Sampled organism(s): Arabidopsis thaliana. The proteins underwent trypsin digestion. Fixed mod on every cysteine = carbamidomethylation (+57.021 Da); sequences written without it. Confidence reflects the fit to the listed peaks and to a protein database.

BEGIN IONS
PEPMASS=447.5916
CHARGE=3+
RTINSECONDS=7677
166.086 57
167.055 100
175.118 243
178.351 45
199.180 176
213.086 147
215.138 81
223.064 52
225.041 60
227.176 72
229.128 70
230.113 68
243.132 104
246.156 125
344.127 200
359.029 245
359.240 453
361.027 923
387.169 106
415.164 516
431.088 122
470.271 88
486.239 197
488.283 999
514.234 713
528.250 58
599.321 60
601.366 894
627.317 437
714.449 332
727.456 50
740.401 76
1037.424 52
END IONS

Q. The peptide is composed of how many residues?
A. Residues: 12.

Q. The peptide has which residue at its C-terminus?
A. It is arginine (R).

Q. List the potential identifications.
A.
* PDMAVILLEIAR	99%

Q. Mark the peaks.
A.
ion	m/z
y1	175.118
int(IL-CO)	199.180
b2	213.086
int(LE-CO)	215.138
int(IL)	227.176
y2-NH3	229.128
int(LE)	243.132
y2	246.156
b3	344.127
y3	359.240
a4	387.169
b4	415.164
y4-H2O	470.271
a5	486.239
y4	488.283
b5	514.234
a6	599.321
y5	601.366
b6	627.317
y6	714.449
b7	740.401